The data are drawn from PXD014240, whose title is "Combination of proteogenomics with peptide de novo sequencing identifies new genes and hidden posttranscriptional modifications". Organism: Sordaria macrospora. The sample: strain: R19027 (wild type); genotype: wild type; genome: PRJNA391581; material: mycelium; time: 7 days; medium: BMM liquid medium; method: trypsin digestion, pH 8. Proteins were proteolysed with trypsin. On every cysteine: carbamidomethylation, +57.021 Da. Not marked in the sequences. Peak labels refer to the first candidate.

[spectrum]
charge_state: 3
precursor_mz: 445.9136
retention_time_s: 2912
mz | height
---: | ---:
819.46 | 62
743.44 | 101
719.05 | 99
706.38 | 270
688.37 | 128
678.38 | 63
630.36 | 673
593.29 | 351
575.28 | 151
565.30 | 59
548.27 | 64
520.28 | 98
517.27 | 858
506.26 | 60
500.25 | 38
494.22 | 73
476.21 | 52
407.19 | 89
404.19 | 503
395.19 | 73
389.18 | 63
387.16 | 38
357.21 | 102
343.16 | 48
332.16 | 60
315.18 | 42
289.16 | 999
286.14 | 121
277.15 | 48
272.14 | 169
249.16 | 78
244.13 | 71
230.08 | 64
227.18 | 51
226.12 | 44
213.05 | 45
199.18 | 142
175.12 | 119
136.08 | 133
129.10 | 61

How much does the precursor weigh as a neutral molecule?
1334.719 Da = 3 × (m/z − 1.00728).

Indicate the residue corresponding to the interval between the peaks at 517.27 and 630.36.
Delta = 113.09; match: leucine or isoleucine (L/I) (residue mass 113.08).

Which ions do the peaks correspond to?
175.12 = y1 | 289.16 = y2 | 404.19 = y3 | 517.27 = y4 | 630.36 = y5 | 743.44 = y6 | 244.13 = b2 | 407.19 = b3 | 494.22 = b4 | 593.29 = b5 | 706.38 = b6 | 819.46 = b7 | 272.14 = y2-17 | 387.16 = y3-17 | 500.25 = y4-17 | 226.12 = b2-18 | 389.18 = b3-18 | 476.21 = b4-18 | 575.28 = b5-18 | 688.37 = b6-18 | 565.30 = a5 | 678.38 = a6 | 199.18 = internal LL-28 | 227.18 = internal LL | 230.08 = internal DN | 343.16 = internal LDN | 136.08 = imm(Y)

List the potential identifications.
DKYSVLLLDNR
Match confidence: 0.99

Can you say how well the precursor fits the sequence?
Calc. m/z 445.9137, error -0.3 ppm.

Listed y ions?
y1, y2, y3, y4, y5 and y6.

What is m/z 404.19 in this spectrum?
m/z 404.19 is due to y3, that is, the last 3 residues (DNR), charge 1+.

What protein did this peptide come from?
AB hydrolase-1 domain-containing protein (SMACR_07451, A0A8S8ZEE8), residues 105 to 115.